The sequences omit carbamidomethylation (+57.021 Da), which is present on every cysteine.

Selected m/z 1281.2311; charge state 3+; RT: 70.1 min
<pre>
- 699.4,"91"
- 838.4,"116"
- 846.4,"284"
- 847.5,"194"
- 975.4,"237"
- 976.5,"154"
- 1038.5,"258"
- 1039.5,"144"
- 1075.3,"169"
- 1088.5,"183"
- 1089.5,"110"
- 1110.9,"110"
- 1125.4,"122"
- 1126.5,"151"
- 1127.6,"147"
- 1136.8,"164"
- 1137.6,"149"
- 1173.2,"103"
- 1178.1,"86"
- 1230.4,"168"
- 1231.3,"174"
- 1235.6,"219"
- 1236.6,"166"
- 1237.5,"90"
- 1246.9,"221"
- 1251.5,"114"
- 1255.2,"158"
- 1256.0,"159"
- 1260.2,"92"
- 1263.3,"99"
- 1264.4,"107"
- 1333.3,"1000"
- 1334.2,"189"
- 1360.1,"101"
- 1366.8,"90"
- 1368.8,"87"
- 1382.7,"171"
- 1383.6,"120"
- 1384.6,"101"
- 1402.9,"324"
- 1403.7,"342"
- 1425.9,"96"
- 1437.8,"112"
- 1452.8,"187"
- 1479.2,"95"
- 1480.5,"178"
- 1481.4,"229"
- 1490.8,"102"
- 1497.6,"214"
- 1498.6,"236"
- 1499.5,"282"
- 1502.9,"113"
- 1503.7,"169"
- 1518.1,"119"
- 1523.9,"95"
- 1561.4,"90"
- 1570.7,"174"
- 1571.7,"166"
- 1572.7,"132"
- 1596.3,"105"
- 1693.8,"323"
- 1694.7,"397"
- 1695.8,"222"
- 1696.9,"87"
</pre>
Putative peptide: DSTGKYWTVGSDSSVTSSSDTPVDFFLEFCDYNK, high
Mass error: +2.3 ppm
Backbone bonds with an ion: 11 of 33
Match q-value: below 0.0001
Protein: Fascin (Fscn1, Q61553)
Position in protein: 427-460
Taxon: Mus musculus
Precursor neutral mass: 3840.671 Da
Fragment matches: y5 699.4; y6 846.4; y7 975.4; y8 1088.5; y9 1235.6; y10 1382.7; y11 1497.6; y13 1693.8; y19^2 1136.8; y25^2 1402.9; y27^2 1502.9; b7 838.4; b9 1038.5; b15 1570.7; b21^2 1075.3; b23^2 1173.2; b28^2 1498.6; b26-H2O^2 1368.8; y6 iso1 847.5; y7 iso1 976.5; b9 iso1 1039.5; y8 iso1 1089.5; y9 iso1 1236.6; y10 iso1 1383.6; b15 iso1 1571.7; y13 iso1 1694.7

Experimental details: The specimen is from Mus musculus. Cleaved with trypsin. Tandem mass spectra were obtained on Orbitrap Fusion ETD by means of CID fragmentation. Fragment m/z values are accurate only to about 0.5.